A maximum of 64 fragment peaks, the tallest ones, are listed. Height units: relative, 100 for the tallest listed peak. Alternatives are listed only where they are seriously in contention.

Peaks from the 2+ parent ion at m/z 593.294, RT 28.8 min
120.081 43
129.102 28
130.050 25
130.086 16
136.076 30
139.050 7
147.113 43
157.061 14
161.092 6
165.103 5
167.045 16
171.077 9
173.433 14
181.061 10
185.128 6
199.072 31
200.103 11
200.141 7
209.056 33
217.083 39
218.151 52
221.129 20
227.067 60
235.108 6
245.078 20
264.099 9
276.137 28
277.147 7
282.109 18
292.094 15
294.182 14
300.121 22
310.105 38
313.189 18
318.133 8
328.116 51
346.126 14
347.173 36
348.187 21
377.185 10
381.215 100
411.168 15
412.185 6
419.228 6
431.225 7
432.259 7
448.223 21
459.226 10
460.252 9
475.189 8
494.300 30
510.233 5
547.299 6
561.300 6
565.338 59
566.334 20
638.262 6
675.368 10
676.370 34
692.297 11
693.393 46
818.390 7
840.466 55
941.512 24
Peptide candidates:
1. [Acetyl]-DSTFQAIYAK, strong, 90%
Molecular formula: C54H80N12O18; Calculated monoisotopic mass: 1184.5714 Da; Explained intensity: 69%; Bonds covered: 8 of 9; Organism: Fusobacterium nucleatum; Precursor neutral mass: 1184.573 Da
Marked peaks: 120.081 is imm F; 129.102 is y1-H2O+; 130.050 is a1+; 130.086 is y1-NH3+; 136.076 is imm Y; 147.113 is y1+; 185.128 is internal AI; 200.103 is internal QA; 200.141 is y2-H2O+; 217.083 is a2+; 218.151 is y2+; 227.067 is b2-H2O+; 235.108 is internal YA; 245.078 is b2+; 276.137 is internal FQ; 313.189 is internal QAI; 318.133 is a3+; 328.116 is b3-H2O+; 346.126 is b3+; 347.173 is internal FQA; 377.185 is internal TFQ; 381.215 is y3+; 419.228 is internal AIYA; 448.223 is internal TFQA; 475.189 is b4-H2O+; 494.300 is y4+; 565.338 is y5+; 676.370 is y6-NH3+; 692.297 is b6+; 693.393 is y6+; 840.466 is y7+; 941.512 is y8+

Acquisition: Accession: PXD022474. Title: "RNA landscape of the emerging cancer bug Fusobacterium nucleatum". The sample comes from Fusobacterium nucleatum subsp. nucleatum ATCC 23726. Sample details: strain: ATCC 23726. Enzymatic digestion was performed using trypsin. Data were collected with HCD fragmentation on Orbitrap Fusion.